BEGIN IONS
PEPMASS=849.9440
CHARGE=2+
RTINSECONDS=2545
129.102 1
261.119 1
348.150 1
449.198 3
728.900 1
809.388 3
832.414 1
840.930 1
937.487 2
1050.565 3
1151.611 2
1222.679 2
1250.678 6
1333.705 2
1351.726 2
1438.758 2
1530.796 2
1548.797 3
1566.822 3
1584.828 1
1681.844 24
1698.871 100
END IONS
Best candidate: (pyro)-QQQGRLDKLTVTSQN
Match confidence: confident, 99%
Calculated mass: 1697.8697 Da
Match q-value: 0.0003
Precursor neutral mass: 1697.873 Da
Peak labels:
y2+: 261.119
y3+: 348.150
y4+: 449.198
b7+: 809.388
precursor-H2O++: 840.930
b8+: 937.487
b9+: 1050.565
b10+: 1151.611
a11+: 1222.679
b11+: 1250.678
b12+: 1351.726
b13+: 1438.758
b14-H2O+: 1548.797
b14+: 1566.822
precursor+: 1698.871

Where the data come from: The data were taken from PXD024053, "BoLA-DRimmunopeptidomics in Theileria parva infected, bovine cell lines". The origin of the sample is Bos taurus. These peptides were analyzed without prior protease digestion.